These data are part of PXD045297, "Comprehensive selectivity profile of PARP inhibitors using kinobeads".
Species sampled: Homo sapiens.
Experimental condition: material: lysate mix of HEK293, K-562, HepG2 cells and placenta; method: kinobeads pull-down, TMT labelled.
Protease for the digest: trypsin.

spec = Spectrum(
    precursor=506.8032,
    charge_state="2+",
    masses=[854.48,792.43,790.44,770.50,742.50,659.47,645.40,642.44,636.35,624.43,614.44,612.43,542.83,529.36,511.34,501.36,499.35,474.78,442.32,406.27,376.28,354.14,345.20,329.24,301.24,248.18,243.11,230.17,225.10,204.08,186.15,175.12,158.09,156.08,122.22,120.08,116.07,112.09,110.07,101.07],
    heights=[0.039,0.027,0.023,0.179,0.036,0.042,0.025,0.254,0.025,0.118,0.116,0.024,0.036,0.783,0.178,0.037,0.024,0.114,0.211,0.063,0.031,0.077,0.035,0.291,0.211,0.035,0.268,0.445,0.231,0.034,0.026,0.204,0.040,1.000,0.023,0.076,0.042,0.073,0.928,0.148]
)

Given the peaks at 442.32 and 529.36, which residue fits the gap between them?
They sit 87.04 apart, and that matches serine (S) (residue mass 87.03).

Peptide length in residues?
Its length is 7 residues.

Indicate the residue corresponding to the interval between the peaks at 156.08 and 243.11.
Subtraction gives 87.03, which matches the residue mass of serine (S) (87.03).

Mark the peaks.
y1 (156.08); y2 (243.11); b1 (329.24); b2 (442.32); b3 (529.36); b4 (642.44); b5 (770.50); y2-H2O (225.10); y3-NH3 (354.14); b3-H2O (511.34); b4-H2O (624.43); a1 (301.24); a3 (501.36); a4 (614.44); a5 (742.50); immonium Q (101.07); immonium H (110.07); tag ion (230.17)

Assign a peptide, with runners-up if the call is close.
(tmt)-VLSIQSH, very high, 99%

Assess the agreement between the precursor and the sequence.
Compared with the calculated m/z (506.8031), the error amounts to +0.3 ppm.

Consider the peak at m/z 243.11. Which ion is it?
Peak at m/z 243.11, assigned y2: the last 2 residues (SH), charge 1+.

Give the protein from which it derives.
Pyridoxal kinase (PDXK, O00764), residues 7 to 13.

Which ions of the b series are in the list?
b1, b2, b3, b4 and b5.